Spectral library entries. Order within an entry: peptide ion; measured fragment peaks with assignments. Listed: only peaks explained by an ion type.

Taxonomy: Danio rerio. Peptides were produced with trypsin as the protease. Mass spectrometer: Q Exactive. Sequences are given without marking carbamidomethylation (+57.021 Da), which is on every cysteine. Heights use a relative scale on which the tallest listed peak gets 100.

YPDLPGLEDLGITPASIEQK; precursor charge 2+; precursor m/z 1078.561
• 155.081;10 "internal-PG"
• 173.129;6 "internal-SI-CO"
• 183.148;10 "internal-LP-CO"
• 187.143;7 "internal-IT-CO"
• 197.128;9 "internal-IT-H2O"
• 201.123;20 "internal-SI"
• 211.144;8 "internal-LP"
• 213.086;37 "internal-PD"
• 215.138;11 "internal-IT"
• 233.128;16 "a2"
• 238.118;6 "internal-PAS-H2O"
• 243.133;16 "internal-LE"
• 256.130;6 "internal-PAS"
• 257.161;10 "y2-H2O"
• 258.144;17 "y2-NH3"
• 261.124;8 "b2"
• 268.165;13 "internal-LPG"
• 270.145;6 "internal-TPA"
• 275.172;11 "y2"
• 326.171;30 "internal-PDL"
• 376.149;73 "b3"
• 386.203;19 "y3-H2O"
• 397.208;18 "internal-PGLE"
• 404.209;10 "y3"
• 461.238;54 "a4"
• 489.234;44 "b4"
• 512.232;29 "internal-PGLED"
• 604.328;25 "y5"
• 625.317;11 "internal-PGLEDL"
• 626.312;12 "internal-PASIEQ"
• 643.308;9 "b6"
• 755.397;9 "y7-NH3"
• 756.397;9 "b7"
• 772.419;100 "y7"
• 834.444;26 "y16++"
• 856.440;7 "y8-NH3"
• 873.469;52 "y8"
• 885.427;12 "b8"
• 1000.457;10 "b9"
• 1043.573;48 "y10"
• 1156.651;25 "y11"
• 1170.563;11 "b11"
• 1271.672;18 "y12"
• 1283.640;10 "b12"
• 1384.705;9 "b13"
• 1400.724;19 "y13"
• 1570.831;10 "y15"
• 1667.885;87 "y16"
Confidence in the match: 0.99